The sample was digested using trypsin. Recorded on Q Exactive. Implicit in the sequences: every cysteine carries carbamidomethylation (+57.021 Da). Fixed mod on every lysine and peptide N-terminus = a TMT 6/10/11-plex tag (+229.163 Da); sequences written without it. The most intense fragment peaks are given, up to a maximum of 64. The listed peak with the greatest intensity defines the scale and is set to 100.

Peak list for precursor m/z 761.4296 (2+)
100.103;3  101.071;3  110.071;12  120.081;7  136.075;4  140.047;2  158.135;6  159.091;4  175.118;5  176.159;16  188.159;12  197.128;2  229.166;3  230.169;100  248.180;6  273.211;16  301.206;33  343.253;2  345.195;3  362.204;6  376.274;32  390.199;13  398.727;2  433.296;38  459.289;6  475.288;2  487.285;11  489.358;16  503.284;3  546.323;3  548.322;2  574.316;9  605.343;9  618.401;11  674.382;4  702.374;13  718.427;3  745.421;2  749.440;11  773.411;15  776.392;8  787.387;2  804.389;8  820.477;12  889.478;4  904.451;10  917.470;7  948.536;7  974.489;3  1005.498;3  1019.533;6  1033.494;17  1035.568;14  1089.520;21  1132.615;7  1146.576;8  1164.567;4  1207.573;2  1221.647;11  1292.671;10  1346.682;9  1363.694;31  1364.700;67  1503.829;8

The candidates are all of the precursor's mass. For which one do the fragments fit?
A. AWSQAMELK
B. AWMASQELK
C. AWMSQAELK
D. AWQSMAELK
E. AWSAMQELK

Which one? A, AWSQAMELK. The counts of b and y ions that match are 16 for A, 11 for B, 10 for C, 12 for D and 13 for E.

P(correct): 99%
Interpreted peaks: imm. Q = 101.071 | imm. W = 159.091 | cleaved tag = 230.169 | a1 = 273.211 | b1 = 301.206 | y1 = 376.274 | a2 = 459.289 | b2 = 487.285 | y2 = 489.358 | a3 = 546.323 | b3 = 574.316 | y3 = 618.401 | a4 = 674.382 | b4 = 702.374 | a5 = 745.421 | y4 = 749.440 | b5 = 773.411 | y5 = 820.477 | b6 = 904.451 | y6 = 948.536 | a7 = 1005.498 | b7 = 1033.494 | y7 = 1035.568 | b8 = 1146.576 | y8 = 1221.647